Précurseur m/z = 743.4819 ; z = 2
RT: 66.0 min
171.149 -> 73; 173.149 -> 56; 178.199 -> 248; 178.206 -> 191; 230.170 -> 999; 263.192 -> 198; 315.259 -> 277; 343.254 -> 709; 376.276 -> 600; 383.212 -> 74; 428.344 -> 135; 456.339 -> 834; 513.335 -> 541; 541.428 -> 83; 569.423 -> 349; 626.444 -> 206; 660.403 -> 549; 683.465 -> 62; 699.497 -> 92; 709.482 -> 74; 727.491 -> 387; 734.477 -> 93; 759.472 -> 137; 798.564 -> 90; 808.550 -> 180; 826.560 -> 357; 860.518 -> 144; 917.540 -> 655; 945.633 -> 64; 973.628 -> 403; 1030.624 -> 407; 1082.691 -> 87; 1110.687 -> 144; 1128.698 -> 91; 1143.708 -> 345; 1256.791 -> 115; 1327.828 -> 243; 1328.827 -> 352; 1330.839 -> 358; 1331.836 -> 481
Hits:
- (+229.16)-LLIGTVFHK(+229.16) 99%
Theoretical neutral mass: 1484.9485 Da; Protein's organism: Mus musculus; Order taken from the database: none
Fragment assignments:
intact tag 230.17
b2 456.34
b1 343.25
y6 917.54
y1 376.28
y3 660.40
y2 513.34
y7 1030.62
b7 973.63
b5 727.49
b6 826.56
b3 569.42
y8 1143.71
a1 315.26
b4 626.44
b6-H2O 808.55
y5 860.52
b8 1110.69
y4 759.47
a2 428.34
prec-H2O++ 734.48
a5 699.50
a6 798.56
a8 1082.69
a3 541.43
b5-H2O 709.48
a7 945.63

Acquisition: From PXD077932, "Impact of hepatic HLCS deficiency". Species: Mus musculus. Sample conditions: run type: fraction series; material: liver; genotype: Hlcs floxed; time: 24 h fasted; tmt mix: eGFP-injected control and iCre-injected Hlcs liver knockout; fraction: 23. Protease for the digest: trypsin. Data were collected with HCD fragmentation on Orbitrap Fusion Lumos.